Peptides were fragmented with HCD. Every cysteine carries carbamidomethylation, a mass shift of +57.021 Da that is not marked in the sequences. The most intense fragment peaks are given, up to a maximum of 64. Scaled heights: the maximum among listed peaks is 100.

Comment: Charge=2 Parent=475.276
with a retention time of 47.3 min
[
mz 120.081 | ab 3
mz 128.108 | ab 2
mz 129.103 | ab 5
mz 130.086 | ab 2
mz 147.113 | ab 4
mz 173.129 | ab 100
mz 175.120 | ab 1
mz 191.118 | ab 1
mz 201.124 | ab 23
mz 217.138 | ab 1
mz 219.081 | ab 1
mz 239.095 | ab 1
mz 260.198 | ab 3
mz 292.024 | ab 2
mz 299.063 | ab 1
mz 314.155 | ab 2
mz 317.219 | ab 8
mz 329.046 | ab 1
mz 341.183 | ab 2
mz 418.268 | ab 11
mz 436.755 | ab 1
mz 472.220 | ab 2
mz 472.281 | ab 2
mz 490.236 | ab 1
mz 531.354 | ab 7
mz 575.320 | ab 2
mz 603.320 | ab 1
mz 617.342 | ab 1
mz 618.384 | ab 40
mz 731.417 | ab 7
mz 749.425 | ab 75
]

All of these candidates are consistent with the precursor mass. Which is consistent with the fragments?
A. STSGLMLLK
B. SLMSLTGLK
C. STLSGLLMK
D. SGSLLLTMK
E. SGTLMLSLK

Chosen: B (SLMSLTGLK). Number of matched b and y ions: 2 for A, 8 for B, 1 for C, 1 for D and 4 for E.

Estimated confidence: very strong
Explained peaks:
- y1-H2O, 129.103
- y1-NH3, 130.086
- y1, 147.113
- a2, 173.129
- b2, 201.124
- int MS, 219.081
- y2, 260.198
- b3-H2O, 314.155
- y3, 317.219
- y4, 418.268
- y5, 531.354
- y6, 618.384
- y7-H2O, 731.417
- y7, 749.425